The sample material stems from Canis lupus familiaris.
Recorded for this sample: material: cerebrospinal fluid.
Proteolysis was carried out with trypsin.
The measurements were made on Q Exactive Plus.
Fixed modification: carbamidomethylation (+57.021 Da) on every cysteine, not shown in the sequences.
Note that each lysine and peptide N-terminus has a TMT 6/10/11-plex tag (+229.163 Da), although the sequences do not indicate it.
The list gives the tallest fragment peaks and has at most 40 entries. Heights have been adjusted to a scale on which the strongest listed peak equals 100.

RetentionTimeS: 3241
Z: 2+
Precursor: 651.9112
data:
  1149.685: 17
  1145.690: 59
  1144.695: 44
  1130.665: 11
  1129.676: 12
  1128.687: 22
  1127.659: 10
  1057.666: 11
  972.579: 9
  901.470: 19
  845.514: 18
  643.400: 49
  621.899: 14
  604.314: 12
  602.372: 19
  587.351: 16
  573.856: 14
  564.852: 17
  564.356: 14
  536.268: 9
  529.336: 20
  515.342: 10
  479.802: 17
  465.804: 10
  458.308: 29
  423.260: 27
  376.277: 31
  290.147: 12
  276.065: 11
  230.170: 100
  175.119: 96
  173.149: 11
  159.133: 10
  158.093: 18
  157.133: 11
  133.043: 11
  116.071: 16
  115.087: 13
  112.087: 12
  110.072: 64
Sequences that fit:
1) KEELVAR (0.95)
Modified residues: only the fixed ones | Monoisotopic mass: 1301.8073 Da | Precursor error: +0.4 ppm | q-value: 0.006 | Order taken from the database: K1-E2
Fragment annotation:
| m/z | ion |
|---|---|
| 112.087 | imm R-NH3 |
| 158.093 | y1-NH3 |
| 175.119 | y1 |
| 230.170 | tag ion |
| 458.308 | y4 |
| 479.802 | b4++ |
| 529.336 | b5++ |
| 564.852 | b6++ |
| 587.351 | y5 |
| 643.400 | precursor-NH3++ |
| 845.514 | b3 |
| 1057.666 | b5 |